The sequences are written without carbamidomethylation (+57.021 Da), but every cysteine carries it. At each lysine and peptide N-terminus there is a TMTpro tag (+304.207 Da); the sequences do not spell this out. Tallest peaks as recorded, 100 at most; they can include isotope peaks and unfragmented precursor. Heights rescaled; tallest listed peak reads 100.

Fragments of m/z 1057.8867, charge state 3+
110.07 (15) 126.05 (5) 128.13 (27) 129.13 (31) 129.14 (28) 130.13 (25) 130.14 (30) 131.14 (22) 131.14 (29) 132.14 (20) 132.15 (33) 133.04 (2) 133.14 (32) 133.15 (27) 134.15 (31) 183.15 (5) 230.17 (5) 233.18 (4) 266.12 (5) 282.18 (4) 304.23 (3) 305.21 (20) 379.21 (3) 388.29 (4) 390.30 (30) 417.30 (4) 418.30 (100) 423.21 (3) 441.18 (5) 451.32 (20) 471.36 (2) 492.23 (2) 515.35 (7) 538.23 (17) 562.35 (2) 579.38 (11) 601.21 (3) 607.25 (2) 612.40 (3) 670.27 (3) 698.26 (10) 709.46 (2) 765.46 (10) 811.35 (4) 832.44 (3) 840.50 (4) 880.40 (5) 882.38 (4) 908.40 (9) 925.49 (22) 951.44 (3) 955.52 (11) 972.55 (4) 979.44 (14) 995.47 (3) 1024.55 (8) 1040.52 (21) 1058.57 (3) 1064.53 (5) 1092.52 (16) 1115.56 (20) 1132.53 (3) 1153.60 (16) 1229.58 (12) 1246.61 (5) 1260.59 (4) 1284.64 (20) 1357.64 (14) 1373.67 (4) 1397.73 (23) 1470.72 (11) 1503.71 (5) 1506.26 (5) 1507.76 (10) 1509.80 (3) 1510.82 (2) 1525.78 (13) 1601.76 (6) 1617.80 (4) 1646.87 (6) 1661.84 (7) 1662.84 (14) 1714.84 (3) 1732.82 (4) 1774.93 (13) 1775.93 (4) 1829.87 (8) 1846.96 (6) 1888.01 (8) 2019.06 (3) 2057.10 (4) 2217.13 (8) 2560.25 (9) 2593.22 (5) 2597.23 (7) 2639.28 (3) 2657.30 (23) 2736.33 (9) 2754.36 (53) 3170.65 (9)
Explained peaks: y1 +K at 451.32; y2 +Q at 579.38; y3 +W at 765.46; y4 +C at 925.49; y5 +D at 1040.52; y6 +L at 1153.60; y7 +M at 1284.64; y8 +L at 1397.73; y9 +Q at 1525.78; y10 +H at 1662.84; y12 +AL at 1846.96; y14 +PI at 2057.10; y15 +C at 2217.13; y18 +PMD at 2560.25; y19 +P at 2657.30; y20 +P at 2754.36; b1 +L at 418.30; b2 +P at 515.35; b3 +P at 612.40; b4 +P at 709.46; b5 +M at 840.50; b6 +D at 955.52; b7 +C at 1115.56; b12 at 1646.87; b13 +Q at 1774.93; b14 +L at 1888.01; b15 +M at 2019.06; y2-17 at 562.35; y9-18 at 1507.76; y19-18 at 2639.28; y20-18 at 2736.33; a1 at 390.30; int HQ at 266.12; int PIA at 282.18; int LHQ at 379.21; int PPPM at 423.21; int PPMD at 441.18; int PPPMD at 538.23; int PPMDC at 601.21; int PPPMDC at 698.26; H immonium at 110.07; C(cam) immonium at 133.04; cleaved tag at 305.21; tag reporter at 128.13; tag reporter at 129.13; tag reporter at 129.14; tag reporter at 130.13; tag reporter at 130.14; tag reporter at 131.14; tag reporter at 131.14; tag reporter at 132.14; tag reporter at 132.15; tag reporter at 133.14; tag reporter at 133.15; tag reporter at 134.15; b13 13C at 1775.93
Call: LPPPMDCPIALHQLMLDCWQK
Estimated confidence: 0.99
PTMs: only the fixed ones
Theoretical neutral mass: 3170.6398 Da
Mass error: -0.5 ppm
Cleavages seen: 18 of 20
Order not shown by the fragments: P8-I9, A10-L11

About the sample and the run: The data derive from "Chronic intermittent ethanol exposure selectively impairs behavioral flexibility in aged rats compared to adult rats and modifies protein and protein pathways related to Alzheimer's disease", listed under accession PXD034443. The sample is from Rattus norvegicus. Experimental condition: material: hippocampus; time: aged (70 weeks old at start); tmt mix: ethanol gavage and water gavage rats; fraction: 15. The peptides come from proteins digested with trypsin. The peptides were measured on Q Exactive HF.